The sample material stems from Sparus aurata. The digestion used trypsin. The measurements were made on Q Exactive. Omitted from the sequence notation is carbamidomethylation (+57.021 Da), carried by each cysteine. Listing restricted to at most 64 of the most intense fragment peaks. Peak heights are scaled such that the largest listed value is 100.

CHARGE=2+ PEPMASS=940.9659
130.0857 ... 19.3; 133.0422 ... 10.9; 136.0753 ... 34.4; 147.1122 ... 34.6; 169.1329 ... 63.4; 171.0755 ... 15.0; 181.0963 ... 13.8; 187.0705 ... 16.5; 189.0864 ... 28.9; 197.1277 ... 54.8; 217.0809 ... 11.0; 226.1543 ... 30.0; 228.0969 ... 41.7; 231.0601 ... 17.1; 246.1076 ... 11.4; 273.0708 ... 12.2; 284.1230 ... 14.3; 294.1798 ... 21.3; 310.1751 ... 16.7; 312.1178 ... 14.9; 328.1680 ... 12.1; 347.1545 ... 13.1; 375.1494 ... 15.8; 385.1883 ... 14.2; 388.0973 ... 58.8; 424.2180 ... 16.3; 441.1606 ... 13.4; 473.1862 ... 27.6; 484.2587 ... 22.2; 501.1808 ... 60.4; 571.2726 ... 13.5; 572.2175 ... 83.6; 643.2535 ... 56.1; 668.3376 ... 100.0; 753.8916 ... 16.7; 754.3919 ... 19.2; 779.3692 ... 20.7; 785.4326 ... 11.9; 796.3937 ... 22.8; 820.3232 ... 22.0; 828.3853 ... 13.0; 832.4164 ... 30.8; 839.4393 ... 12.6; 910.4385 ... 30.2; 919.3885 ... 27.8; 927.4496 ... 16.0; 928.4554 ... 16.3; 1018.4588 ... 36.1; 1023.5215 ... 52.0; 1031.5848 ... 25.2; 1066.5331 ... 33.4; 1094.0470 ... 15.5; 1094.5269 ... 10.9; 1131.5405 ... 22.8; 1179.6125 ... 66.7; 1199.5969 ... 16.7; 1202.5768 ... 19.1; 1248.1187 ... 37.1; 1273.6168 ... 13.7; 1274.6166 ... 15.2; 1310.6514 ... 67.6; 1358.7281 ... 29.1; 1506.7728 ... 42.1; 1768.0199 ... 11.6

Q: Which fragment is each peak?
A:
mz,ion
147.1122,y1 +K
310.1751,y2 +Y
424.2180,y3 +N
668.3376,y5 +PF
796.3937,y6 +Q
910.4385,y7 +N
1023.5215,y8 +I
1179.6125,y10 +GV
1506.7728,y13 +PVM
753.8916,y13++
189.0864,b2 +ST
246.1076,b3 +G
375.1494,b4 +E
571.2726,b6 +PV
130.0857,y1-NH3
779.3692,y6-NH3
171.0755,b2-H2O
228.0969,b3-H2O
347.1545,a4
284.1230,GEP internal
328.1680,PVM internal
385.1883,PVMG internal
484.2587,PVMGV internal
136.0753,Y immonium
754.3919,y13++ iso1

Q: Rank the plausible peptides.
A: STGEPVMGVINQPFNYK, probability 99%

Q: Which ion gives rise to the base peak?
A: m/z 668.3376 represents y5, namely the last 5 residues (PFNYK), charge 1+.